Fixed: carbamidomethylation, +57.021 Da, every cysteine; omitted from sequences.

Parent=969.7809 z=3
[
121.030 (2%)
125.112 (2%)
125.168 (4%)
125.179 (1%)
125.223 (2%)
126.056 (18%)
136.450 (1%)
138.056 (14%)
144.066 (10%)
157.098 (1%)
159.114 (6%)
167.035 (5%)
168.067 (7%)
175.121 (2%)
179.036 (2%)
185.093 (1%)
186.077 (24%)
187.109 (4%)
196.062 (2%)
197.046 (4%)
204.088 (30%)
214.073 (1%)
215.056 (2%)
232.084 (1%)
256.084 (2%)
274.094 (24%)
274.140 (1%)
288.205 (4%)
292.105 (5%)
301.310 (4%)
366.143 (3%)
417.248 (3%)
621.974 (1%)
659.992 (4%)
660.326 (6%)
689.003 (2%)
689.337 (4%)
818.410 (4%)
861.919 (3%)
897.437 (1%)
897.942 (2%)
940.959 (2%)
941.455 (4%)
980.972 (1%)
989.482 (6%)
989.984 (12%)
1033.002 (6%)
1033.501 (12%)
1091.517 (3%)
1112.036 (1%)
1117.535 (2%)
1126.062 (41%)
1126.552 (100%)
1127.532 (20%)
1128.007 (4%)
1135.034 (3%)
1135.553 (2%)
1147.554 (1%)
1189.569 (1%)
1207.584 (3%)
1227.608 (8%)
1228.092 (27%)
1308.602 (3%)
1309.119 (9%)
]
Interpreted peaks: 1126.062 -> Y0++; 204.088 -> HexNAc; 274.094 -> NeuAc-H2O; 186.077 -> HexNAc-H2O; 138.056 -> HexNAc fragment; 1033.501 -> y18++ isotope; 989.984 -> y17++ isotope; 144.066 -> HexNAc fragment; 168.067 -> HexNAc-2H2O; 660.326 -> y17+++ isotope; 989.482 -> y17++; 1033.002 -> y18++; 159.114 -> a2; 292.105 -> NeuAc; 659.992 -> y17+++; 818.410 -> y13++; 689.337 -> y18+++ isotope; 288.205 -> y2; 187.109 -> b2; 941.455 -> y16++ isotope; 861.919 -> y14++; 417.248 -> y3; 366.143 -> HexHexNAc; 175.121 -> y1; 897.942 -> y15++ isotope; 689.003 -> y18+++; 940.959 -> y16++; 185.093 -> internal-SP; 274.140 -> b3; 897.437 -> y15++; 980.972 -> y17-NH3++; 157.098 -> internal-SP-CO
Matches:
1. SVSPSASPVVCYQSNRDELR and O-linked sugar of composition HexNAc1Hex1NeuAc1 (+656.228 Da), position not fixed by the fragments (very likely)

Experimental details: The analysed material came from Homo sapiens. The sample: material: explant culture medium; clinical group: normal (Collins grade 0-1); treatment: mechanical injury + TNF-alpha/IL-6/sIL-6R; dose: 60% strain impact; 25 ng/mL TNF-alpha + 50 ng/mL IL-6 + 250 ng/mL sIL-6R; time: pooled medium days 3-21; medium: low-glucose phenol red-free DMEM. The proteins had been digested by trypsin. Instrument: Q Exactive HF-X, HCD.